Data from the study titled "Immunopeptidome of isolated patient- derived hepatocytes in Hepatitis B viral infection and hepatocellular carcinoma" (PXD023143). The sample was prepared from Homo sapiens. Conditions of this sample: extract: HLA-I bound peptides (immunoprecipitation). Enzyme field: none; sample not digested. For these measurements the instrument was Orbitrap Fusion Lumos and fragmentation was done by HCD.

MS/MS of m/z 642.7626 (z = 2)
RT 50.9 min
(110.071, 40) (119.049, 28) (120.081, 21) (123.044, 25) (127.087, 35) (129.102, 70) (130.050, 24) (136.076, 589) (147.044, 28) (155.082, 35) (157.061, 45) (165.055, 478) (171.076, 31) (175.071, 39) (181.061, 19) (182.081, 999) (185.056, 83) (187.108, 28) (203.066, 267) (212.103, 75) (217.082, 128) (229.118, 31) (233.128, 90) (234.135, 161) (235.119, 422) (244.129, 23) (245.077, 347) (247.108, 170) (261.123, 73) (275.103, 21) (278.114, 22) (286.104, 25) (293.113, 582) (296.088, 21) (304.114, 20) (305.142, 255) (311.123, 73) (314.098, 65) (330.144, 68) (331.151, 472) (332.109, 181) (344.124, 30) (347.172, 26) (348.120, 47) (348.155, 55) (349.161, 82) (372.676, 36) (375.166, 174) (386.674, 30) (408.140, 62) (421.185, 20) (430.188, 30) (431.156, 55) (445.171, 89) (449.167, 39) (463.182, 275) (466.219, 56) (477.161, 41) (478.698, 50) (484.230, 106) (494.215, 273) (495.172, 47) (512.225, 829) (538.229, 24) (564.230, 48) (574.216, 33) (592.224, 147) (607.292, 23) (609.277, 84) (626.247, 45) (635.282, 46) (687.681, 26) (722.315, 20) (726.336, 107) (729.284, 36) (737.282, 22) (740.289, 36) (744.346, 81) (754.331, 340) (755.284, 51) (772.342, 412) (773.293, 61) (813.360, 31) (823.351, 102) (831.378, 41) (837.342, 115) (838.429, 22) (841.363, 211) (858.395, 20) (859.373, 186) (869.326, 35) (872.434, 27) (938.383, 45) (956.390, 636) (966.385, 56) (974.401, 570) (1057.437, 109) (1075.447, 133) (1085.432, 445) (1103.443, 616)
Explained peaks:
* 182.081 = y1+
* 311.123 = y2+
* 773.293 = y6+
* 235.119 = b2+
* 349.161 = b3+
* 512.225 = b4+
* 609.277 = b5+
* 305.142 = b5++
* 772.342 = b6+
* 386.674 = b6++
* 859.373 = b7+
* 430.188 = b7++
* 974.401 = b8+
* 1103.443 = b9+
* 293.113 = y2-H2O+
* 408.140 = y3-H2O+
* 495.172 = y4-H2O+
* 755.284 = y6-H2O+
* 331.151 = b3-H2O+
* 494.215 = b4-H2O+
* 754.331 = b6-H2O+
* 841.363 = b7-H2O+
* 421.185 = b7-H2O++
* 956.390 = b8-H2O+
* 478.698 = b8-H2O++
* 1085.432 = b9-H2O+
* 484.230 = a4+
* 744.346 = a6+
* 831.378 = a7+
* 1075.447 = a9+
* 175.071 = int(SD-CO)
* 185.056 = int(SD-H2O)
* 203.066 = int(SD)
* 212.103 = int(PN)
* 217.082 = int(DE-CO)
* 233.128 = int(YP-CO)
* 245.077 = int(DE)
* 261.123 = int(YP)
* 278.114 = int(NY)
* 314.098 = int(SDE-H2O)
* 330.144 = int(PYS-H2O)
* 332.109 = int(SDE)
* 348.155 = int(PYS)
* 375.166 = int(PNY)
* 463.182 = int(PYSD)
* 538.229 = int(NYPY)
* 592.224 = int(PYSDE)
* 635.282 = int(PNYPY)
* 722.315 = int(PNYPYS)
* 110.071 = imm. H
* 136.076 = imm. Y
Peptide: HPNYPYSDEY
Probability: 99%
PTMs: none; Elemental formula: C59H73N13O20; Theoretical neutral mass: 1283.5095 Da; Explained intensity: 80%; Backbone bonds with an ion: 8 of 9; Precursor neutral mass: 1283.511 Da; Residues whose order the peaks leave open: H1-P2